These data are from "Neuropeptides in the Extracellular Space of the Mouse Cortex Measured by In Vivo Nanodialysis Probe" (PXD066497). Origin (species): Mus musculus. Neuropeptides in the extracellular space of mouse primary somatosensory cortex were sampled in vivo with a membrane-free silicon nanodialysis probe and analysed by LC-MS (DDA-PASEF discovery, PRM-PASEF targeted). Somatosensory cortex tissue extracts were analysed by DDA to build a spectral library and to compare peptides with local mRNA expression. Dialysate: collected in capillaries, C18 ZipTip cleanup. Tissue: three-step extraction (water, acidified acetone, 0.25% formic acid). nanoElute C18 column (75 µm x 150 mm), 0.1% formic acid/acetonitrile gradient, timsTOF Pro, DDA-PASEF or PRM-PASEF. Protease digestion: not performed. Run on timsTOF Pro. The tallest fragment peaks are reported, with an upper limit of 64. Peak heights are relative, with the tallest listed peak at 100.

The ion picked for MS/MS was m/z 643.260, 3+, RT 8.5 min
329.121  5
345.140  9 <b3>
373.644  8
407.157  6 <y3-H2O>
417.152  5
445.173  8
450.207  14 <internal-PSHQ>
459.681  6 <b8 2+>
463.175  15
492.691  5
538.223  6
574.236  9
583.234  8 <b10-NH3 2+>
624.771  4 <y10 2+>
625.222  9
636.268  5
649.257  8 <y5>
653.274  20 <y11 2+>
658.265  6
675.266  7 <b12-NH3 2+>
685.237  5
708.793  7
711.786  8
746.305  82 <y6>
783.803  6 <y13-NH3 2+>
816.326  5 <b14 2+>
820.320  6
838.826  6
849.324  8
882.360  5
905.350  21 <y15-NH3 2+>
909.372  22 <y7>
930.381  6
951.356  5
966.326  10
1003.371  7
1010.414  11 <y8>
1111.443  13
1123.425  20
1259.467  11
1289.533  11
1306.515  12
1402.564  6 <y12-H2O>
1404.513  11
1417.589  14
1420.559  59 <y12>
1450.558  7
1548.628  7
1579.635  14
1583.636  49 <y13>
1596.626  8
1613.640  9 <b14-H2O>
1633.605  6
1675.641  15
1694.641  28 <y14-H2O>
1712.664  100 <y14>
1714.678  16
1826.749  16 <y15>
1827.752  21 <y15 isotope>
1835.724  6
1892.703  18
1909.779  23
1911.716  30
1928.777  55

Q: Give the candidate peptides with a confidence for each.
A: TNEYDGHTTYPSHQYD (confident)